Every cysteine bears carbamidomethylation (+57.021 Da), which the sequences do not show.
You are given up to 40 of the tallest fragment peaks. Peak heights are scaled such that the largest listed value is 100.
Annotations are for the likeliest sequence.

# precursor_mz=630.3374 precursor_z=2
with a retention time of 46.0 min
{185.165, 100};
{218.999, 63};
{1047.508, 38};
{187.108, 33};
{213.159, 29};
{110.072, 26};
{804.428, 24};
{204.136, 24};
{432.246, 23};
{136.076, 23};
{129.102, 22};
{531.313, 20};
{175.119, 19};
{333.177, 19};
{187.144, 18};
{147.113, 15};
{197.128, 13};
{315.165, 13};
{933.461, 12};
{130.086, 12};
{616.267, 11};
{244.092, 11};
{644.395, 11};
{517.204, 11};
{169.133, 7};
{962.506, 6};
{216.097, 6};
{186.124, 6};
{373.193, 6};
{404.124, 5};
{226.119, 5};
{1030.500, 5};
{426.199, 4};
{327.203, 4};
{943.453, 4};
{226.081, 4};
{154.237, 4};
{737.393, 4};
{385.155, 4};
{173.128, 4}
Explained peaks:
- y1, 147.113
- y2, 204.136
- y3, 333.177
- y4, 432.246
- y5, 531.313
- y6, 644.395
- y7, 804.428
- y8, 933.461
- y9, 1047.508
- b2, 213.159
- b3, 327.203
- b5, 616.267
- y1-H2O, 129.102
- y1-NH3, 130.086
- y2-H2O, 186.124
- y2-NH3, 187.108
- y3-H2O, 315.165
- y9-NH3, 1030.500
- a2, 185.165
- int NE-CO, 216.097
- int NE-H2O, 226.081
- int NE, 244.092
- int CIV, 373.193
- int NEC, 404.124
- int NECI, 517.204
Suggested sequence: LVNECIVVEGK
P(correct): 99%
Runners-up: n/a
Modified residues: only the fixed ones; Error: +0.9 ppm; Explained intensity: 69%; Backbone bonds with an ion: 9 of 10; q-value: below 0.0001; Protein: Heat shock protein 67B3 (Hsp67Bc, P22979)

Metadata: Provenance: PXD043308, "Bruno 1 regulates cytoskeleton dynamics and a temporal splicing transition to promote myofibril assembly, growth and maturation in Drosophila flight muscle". The sample was taken from Drosophila melanogaster. Recorded for this sample: material: flight muscle. The protease here was trypsin. Instrument: Q Exactive HF; fragmentation: HCD.